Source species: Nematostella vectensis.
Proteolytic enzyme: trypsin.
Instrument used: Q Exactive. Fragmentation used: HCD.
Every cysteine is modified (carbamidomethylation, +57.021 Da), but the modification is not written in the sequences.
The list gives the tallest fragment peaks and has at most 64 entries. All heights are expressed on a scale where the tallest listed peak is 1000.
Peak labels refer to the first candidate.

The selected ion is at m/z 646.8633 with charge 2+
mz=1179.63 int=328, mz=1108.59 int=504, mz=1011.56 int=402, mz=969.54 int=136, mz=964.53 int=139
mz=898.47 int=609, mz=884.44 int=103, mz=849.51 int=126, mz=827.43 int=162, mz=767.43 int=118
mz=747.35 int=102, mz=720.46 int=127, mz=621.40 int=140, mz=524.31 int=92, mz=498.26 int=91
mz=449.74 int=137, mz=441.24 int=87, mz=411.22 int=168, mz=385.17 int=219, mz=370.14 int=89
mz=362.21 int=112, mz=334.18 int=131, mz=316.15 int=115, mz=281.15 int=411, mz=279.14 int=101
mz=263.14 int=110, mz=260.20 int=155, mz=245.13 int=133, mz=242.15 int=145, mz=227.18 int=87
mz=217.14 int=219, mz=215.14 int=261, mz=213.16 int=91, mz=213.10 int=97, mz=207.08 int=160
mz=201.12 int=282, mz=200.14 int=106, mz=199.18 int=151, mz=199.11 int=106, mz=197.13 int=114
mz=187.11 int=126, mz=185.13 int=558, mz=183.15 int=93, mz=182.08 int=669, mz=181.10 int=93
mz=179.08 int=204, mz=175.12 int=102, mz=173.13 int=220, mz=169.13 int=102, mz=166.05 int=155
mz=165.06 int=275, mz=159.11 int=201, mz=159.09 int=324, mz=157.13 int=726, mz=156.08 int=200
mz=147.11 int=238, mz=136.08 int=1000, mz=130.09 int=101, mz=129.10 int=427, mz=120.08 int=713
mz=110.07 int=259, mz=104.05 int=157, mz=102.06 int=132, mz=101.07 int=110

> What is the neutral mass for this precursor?
Using (m/z − 1.00728) × 2, the mass is 1291.712 Da.

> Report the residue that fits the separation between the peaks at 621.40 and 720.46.
Delta = 99.06; match: valine (V) (residue mass 99.07).

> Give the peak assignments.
{"y_1": 147.11, "y_2": 260.20, "y_5": 621.40, "y_6": 720.46, "y_7": 849.51, "y_8": 964.53, "y_10": 1108.59, "y_11": 1179.63, "b_2": 185.13, "b_3": 242.15, "y_1-H2O": 129.10, "y_1-NH3": 130.09, "a_2": 157.13, "internal-TFI": 362.21, "imm. E": 102.06, "imm. F": 120.08}

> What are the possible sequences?
IAGSDEVTFILK
Estimated confidence: 99%

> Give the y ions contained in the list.
y1, y2, y5, y6, y7, y8, y10 and y11.

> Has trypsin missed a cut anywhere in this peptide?
Zero missed sites.